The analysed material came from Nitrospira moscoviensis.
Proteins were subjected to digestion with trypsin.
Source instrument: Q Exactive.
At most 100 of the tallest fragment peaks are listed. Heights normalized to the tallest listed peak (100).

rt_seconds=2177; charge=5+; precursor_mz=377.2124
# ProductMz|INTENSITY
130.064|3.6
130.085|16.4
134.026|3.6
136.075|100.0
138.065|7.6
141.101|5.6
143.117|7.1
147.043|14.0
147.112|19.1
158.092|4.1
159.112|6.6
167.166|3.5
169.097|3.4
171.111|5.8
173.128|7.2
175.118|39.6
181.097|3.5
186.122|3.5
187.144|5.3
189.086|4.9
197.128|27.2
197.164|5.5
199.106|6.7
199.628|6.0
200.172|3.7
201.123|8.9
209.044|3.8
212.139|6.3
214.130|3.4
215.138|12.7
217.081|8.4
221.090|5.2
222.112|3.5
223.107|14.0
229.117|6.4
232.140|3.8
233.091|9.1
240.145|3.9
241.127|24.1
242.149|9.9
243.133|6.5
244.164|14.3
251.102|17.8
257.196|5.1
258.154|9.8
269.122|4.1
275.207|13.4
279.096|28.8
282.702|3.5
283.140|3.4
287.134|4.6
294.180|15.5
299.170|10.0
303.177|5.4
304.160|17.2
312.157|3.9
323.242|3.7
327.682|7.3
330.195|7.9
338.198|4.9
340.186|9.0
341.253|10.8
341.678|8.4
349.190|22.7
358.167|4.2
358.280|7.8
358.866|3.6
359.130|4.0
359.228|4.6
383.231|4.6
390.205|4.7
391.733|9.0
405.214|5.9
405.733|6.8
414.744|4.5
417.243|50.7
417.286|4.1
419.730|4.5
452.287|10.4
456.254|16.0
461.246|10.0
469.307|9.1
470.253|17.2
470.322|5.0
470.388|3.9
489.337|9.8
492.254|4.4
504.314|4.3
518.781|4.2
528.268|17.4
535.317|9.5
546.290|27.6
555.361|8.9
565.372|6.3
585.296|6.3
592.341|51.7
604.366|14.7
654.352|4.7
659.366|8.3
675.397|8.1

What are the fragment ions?
130.085  y1-NH3
147.112  y1
240.145  b2-H2O
241.127  b2-NH3
257.196  y2-H2O
258.154  b2
275.207  y2
340.186  b6-H2O²⁺
349.190  b6²⁺
359.228  y6²⁺
405.733  b7²⁺
414.744  y7-H2O²⁺
461.246  b8-H2O²⁺
470.253  b8²⁺
489.337  y4
518.781  b9²⁺
604.366  y5

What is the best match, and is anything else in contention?
TRPADRLEPELDTIKK
Probability correct: 0.99

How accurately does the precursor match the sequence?
That is an error of -3.4 ppm, since the calculated m/z is 377.2137.